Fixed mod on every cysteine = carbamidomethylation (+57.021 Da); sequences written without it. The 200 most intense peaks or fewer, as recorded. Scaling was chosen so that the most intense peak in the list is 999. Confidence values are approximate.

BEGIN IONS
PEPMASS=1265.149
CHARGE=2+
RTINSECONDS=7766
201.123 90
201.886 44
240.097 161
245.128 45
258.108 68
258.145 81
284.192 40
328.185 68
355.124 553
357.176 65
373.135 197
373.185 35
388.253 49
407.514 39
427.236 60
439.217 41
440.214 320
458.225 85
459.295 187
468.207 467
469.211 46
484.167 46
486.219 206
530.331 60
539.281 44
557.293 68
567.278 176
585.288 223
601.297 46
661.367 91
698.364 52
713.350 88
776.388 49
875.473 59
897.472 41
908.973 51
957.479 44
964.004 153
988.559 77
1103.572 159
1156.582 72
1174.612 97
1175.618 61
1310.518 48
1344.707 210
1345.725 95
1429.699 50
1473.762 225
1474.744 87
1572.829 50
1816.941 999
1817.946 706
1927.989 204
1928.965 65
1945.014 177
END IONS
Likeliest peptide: EQDLVQPFVEGLADIVDMAAIQK - firm
Mods: none | Chemical formula: C112H181N27O37S | Bond coverage: 17 of 22 | Protein: Phosphoglucomutase (pgm, P36938) | Residues the ladder does not order: E1-Q2, P7-F8, G11-L12, I21-K23
Peak identities: 388.253 [y3 +IQK] | 459.295 [y4 +A] | 530.331 [y5 +A] | 661.367 [y6 +M] | 776.388 [y7 +D] | 875.473 [y8 +V] | 988.559 [y9 +I] | 1103.572 [y10 +D] | 1174.612 [y11 +A] | 1344.707 [y13 +GL] | 1473.762 [y14 +E] | 1572.829 [y15 +V] | 1816.941 [y17 +PF] | 908.973 [y17(2+)] | 1945.014 [y18 +Q] | 258.108 [b2 +EQ] | 373.135 [b3 +D] | 486.219 [b4 +L] | 585.288 [b5 +V] | 713.350 [b6 +Q] | 957.479 [b8 +PF] | 258.145 [y2-17] | 1156.582 [y11-18] | 1927.989 [y18-17] | 964.004 [y18-18(2+)] | 240.097 [b2-18] | 355.124 [b3-18] | 468.207 [b4-18] | 567.278 [b5-18] | 458.225 [a4] | 557.293 [a5] | 245.128 [internal PF] | 328.185 [internal DLV] | 357.176 [internal QDL] | 373.185 [internal QPF] | 469.211 [b4-18+i] | 1175.618 [y11+i] | 1817.946 [y17+i]

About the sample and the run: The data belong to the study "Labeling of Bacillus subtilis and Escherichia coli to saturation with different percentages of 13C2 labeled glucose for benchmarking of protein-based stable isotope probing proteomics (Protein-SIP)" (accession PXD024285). Species in the dataset: Escherichia coli and Bacillus subtilis subsp. subtilis 6051-HGW. Proteins were subjected to digestion with trypsin. These are HCD spectra acquired on Q Exactive Plus.